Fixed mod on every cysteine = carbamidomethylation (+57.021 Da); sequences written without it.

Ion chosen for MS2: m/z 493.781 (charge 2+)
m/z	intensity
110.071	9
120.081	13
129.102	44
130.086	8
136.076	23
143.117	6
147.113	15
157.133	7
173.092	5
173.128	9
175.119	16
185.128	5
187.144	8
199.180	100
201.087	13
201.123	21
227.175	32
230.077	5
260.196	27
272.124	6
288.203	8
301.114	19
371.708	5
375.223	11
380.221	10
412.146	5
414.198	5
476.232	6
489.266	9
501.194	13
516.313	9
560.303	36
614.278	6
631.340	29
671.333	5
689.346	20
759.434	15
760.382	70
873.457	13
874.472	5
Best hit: LLAEANDLK
ID confidence: firm, 99%
Monoisotopic mass: 985.5444 Da; Explained intensity: 66%; Measured neutral mass: 985.547 Da; Order not fixed by the main ion series: none
Matched peaks: y1 at 147.113, y2 at 260.196, y3 at 375.223, y4 at 489.266, y5 at 560.303, y6 at 689.346, y7 at 760.382, b2 at 227.175, y1-18 at 129.102, y1-17 at 130.086, y6-18 at 671.333, a2 at 199.180, internal-LA-28 at 157.133, internal-AE-28 at 173.092, internal-LA at 185.128, internal-AE at 201.087, internal-ND at 230.077, internal-AEA at 272.124, internal-AND at 301.114, internal-ANDL at 414.198

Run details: Protease for the digest: trypsin. Setup: Q Exactive, HCD.